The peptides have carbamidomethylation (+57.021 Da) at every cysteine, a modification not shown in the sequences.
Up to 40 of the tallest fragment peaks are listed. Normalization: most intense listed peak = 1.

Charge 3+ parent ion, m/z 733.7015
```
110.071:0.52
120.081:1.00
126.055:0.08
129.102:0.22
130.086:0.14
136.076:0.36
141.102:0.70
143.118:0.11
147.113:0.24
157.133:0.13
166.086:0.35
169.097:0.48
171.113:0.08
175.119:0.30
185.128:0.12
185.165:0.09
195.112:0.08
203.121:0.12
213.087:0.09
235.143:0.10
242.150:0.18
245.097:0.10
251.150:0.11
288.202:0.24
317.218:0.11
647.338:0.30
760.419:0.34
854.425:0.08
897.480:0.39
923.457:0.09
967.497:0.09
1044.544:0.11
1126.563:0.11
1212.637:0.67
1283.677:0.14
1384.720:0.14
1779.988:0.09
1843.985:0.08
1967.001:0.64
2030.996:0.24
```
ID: APPPM[Oxidation]ASFTAPAFHLTEELR (prob. 0.99)
Share of listed intensity explained: 69% | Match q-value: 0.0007 | Order not shown by the fragments: A1-P2, P3-F8, P11-A12, T16-E18
What each peak is:
ion	m/z
immonium F	120.081
a2	141.102
y10	1212.637
y18-64	1967.001
immonium H	110.071
b2	169.097
y7	897.480
y6	760.419
y5	647.338
y1	175.119
y2	288.202
y18	2030.996
y11	1283.677
y12	1384.720
internal HL	251.150
y8	1044.544
internal PM[Oxidation]	245.097
b10-64	923.457
internal PP	195.112

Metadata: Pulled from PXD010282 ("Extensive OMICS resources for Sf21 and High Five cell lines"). The study's record names Spodoptera frugiperda and Trichoplusia ni. Sample conditions: strain: Sf21; material: cells; extract: tryptic peptides, high pH reversed-phase prefractionated; method: MaxQuant Andromeda peak list, HCD FTMS. The enzyme used for digestion was trypsin. Where isotope peaks gave a fragment's charge, it was converted to its singly charged m/z.